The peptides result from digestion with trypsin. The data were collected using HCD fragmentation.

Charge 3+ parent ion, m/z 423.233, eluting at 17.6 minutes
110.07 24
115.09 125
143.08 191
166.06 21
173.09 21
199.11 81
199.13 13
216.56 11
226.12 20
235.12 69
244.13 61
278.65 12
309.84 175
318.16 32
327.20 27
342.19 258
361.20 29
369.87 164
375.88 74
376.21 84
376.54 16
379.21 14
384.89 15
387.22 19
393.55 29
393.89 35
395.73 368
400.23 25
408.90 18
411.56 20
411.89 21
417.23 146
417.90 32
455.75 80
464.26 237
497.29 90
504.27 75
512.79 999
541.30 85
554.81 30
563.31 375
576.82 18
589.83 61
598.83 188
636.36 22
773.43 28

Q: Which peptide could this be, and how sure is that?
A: AATPHHRPQPR
Confidence: very strong, 99%

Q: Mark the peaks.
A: 512.79 y(8)^2+; 563.31 y(9)^2+; 395.73 y(6)^2+; 342.19 y(8)^3+; 464.26 y(7)^2+; 143.08 b(2); 598.83 y(10)^2+; 417.23 precursor-H2O^3+; 115.09 a(2); 497.29 y(4); 376.21 y(9)^3+ 13C; 199.11 int TP; 455.75 y(7)-NH3^2+; 504.27 y(8)-NH3^2+; 375.88 y(9)^3+; 235.12 int PH; 589.83 y(10)-H2O^2+; 244.13 b(3); 773.43 y(6)-NH3; 327.20 y(5)^2+; 110.07 imm(H); 636.36 y(5)-NH3; 173.09 int AT; 226.12 b(3)-H2O; 387.22 y(6)-NH3^2+